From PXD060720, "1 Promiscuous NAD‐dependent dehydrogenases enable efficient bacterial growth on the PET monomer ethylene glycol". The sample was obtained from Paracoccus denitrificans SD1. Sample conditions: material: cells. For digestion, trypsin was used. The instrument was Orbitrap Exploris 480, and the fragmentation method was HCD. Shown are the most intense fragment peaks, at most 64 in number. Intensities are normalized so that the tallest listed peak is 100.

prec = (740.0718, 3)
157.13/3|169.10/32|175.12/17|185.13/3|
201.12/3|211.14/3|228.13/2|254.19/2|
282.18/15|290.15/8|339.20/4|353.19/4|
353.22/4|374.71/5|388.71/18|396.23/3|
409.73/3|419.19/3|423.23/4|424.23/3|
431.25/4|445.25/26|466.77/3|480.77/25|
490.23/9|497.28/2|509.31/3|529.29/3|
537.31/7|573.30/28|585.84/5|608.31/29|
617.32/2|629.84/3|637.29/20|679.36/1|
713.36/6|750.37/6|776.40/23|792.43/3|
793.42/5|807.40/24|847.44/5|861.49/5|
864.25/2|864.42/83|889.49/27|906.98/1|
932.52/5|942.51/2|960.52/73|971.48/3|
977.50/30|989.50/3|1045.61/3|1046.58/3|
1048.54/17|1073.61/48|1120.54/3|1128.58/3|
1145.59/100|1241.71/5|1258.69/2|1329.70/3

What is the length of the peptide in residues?
A total of 22 residues.

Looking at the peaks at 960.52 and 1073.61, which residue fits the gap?
With a residue mass of 113.08, leucine or isoleucine (L/I) matches the gap of 113.09.

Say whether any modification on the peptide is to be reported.
Nope.

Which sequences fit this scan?
ALTHGQPALALPALGGLFAEDR (secure, 99%)

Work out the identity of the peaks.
{"1145.59": "y11", "864.42": "y8", "960.52": "b10", "1073.61": "b11", "169.10": "int. PA", "977.50": "y9", "608.31": "b6", "573.30": "y11++", "889.49": "b9", "445.25": "b9++", "480.77": "b10++", "807.40": "y7", "776.40": "b8", "637.29": "y5", "388.71": "b8++", "1048.54": "y10", "175.12": "y1", "282.18": "int. PAL", "490.23": "y4", "290.15": "y2", "537.31": "b11++", "750.37": "y6", "585.84": "b12++", "423.23": "b4", "353.22": "int. PALA", "339.20": "int. PALG", "353.19": "b7++", "1045.61": "a11", "419.19": "y3", "157.13": "a2", "185.13": "b2", "211.14": "int. LP", "509.31": "int. PALGGL", "629.84": "y12++", "396.23": "int. PALGG", "1258.69": "y12", "228.13": "int. LGG", "942.51": "b10-H2O"}